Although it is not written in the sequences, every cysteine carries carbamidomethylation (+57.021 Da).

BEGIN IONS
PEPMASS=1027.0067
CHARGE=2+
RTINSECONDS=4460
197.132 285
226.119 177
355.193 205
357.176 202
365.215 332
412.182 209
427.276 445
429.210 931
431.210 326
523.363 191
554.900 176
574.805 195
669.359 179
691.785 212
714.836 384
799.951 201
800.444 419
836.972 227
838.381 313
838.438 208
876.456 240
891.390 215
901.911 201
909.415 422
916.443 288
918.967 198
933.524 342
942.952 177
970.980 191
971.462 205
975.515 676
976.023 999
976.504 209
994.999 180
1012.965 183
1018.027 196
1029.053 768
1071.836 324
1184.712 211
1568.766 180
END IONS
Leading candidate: LQDTTFSFGYHLTLPQAN [0.55]; else anything else [0.45]
Matched peaks:
429.21  y4
916.44  b16-H2O²⁺
876.46  y8-NH3
412.18  y4-NH3
357.18  b3

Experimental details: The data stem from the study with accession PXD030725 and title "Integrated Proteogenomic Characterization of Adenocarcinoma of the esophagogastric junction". Source species: Homo sapiens. Digestion: trypsin. Mass spectrometer: autoflex.